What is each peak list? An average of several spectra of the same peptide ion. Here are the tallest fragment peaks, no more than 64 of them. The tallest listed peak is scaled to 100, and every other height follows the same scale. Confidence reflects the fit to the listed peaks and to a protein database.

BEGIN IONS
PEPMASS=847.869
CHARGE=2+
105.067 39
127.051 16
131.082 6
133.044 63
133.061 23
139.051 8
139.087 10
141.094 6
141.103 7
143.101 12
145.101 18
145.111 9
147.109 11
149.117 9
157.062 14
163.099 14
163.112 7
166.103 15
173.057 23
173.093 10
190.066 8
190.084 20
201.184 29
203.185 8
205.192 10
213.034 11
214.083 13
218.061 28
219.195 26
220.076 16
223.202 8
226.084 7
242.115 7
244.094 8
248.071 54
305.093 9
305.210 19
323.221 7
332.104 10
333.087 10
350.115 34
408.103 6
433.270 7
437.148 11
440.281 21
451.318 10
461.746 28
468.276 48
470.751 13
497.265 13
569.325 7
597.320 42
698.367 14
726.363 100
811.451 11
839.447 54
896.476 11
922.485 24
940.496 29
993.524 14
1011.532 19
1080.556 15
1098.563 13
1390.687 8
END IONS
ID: [iTRAQ8plex]-YEEITASC[Carbamidomethyl]SC[Carbamidomethyl]GN (0.99)
Mods: an iTRAQ 8-plex tag on the N-terminus, carbamidomethylation on C8 and carbamidomethylation on C10 | Molecular formula: C61[13C]7H107N18[15N]O27S2 | Matched intensity: 65% | Bonds covered: 11 of 11 | Residues the ladder does not order: none
Annotated peaks: y1 at 133.061; y2 at 190.084; y3 at 350.115; y4 at 437.148; b1 at 468.276; b2 at 597.320; b3 at 726.363; b4 at 839.447; b5 at 940.496; b6 at 1011.532; b7 at 1098.563; y2-NH3 at 173.057; y3-H2O at 332.104; y3-NH3 at 333.087; b5-H2O at 922.485; b6-H2O at 993.524; b7-H2O at 1080.556; a1 at 440.281; a2 at 569.325; a3 at 698.367; a4 at 811.451; internal TA-CO at 145.101; internal TA at 173.093; internal C[Carbamidomethyl]G-CO at 190.066; internal C[Carbamidomethyl]G at 218.061; internal SC[Carbamidomethyl]-CO at 220.076; internal SC[Carbamidomethyl] at 248.071; internal SC[Carbamidomethyl]G at 305.093; internal C[Carbamidomethyl]SC[Carbamidomethyl] at 408.103; immonium C(cam) at 133.044; whole tag at 305.210

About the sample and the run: The sample originates from Escherichia coli. Fragmentation | HCD.